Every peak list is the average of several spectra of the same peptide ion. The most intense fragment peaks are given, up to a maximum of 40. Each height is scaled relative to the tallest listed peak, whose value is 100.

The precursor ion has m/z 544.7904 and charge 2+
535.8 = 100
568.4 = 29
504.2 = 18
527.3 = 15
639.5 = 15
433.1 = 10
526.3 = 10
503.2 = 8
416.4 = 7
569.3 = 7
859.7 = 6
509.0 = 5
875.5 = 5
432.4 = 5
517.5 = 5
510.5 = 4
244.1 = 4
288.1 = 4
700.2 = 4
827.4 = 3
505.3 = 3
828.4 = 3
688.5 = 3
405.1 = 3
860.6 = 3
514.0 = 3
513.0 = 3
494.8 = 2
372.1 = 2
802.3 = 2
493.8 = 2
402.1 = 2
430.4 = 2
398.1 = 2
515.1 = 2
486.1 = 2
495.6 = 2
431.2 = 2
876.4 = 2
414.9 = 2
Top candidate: QTGYAPVQPK (almost certain)
Modifications: none
Calculated monoisotopic mass: 1087.5662 Da
Bonds covered: 3 of 9
From protein: Protein transport protein sec31 (sec31, O13637)
Taxon: Schizosaccharomyces pombe
Ion assignments:
244.1 → y2
568.4 → y5
639.5 → y6
432.4 → b4-H2O
433.1 → b4-NH3
503.2 → b5-H2O
504.2 → b5-NH3
827.4 → b8-H2O
535.8 → precursor-H2O++
505.3 → b5-NH3 iso1
569.3 → y5 iso1

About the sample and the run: organism=Schizosaccharomyces pombe. The peptide ions were fragmented by CID. Expect fragment mass errors of up to 0.5 m/z.